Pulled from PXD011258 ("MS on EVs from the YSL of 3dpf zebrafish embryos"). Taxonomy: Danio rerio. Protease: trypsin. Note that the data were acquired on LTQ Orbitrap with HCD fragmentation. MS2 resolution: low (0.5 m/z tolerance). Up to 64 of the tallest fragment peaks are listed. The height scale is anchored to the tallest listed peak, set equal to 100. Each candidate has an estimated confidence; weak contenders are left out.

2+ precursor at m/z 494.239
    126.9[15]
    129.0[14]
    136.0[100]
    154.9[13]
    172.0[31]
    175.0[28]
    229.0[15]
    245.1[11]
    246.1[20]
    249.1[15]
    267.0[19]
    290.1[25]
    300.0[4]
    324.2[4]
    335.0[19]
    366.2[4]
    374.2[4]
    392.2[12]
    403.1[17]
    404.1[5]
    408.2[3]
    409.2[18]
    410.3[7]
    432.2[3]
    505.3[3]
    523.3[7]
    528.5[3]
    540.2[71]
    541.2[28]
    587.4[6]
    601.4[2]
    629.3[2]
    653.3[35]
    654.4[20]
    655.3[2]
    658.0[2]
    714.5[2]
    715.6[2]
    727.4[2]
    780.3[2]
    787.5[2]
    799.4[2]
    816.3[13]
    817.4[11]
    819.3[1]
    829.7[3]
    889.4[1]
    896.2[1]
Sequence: GNYIMYAR (99%)
Mods: none; Elemental formula: C44H66N12O12S; Share of listed intensity explained: 67%; Precursor neutral mass: 986.463 Da; Residues whose order the peaks leave open: G1-N2
Marked peaks: 136.0 Y immonium, 154.9 b2-NH3, 172.0 b2, 175.0 y1, 229.0 y2-NH3, 246.1 y2, 335.0 b3, 392.2 y3-NH3, 409.2 y3, 410.3 y3+i, 523.3 y4-NH3, 540.2 y4, 541.2 y4+i, 653.3 y5, 799.4 y6-NH3, 816.3 y6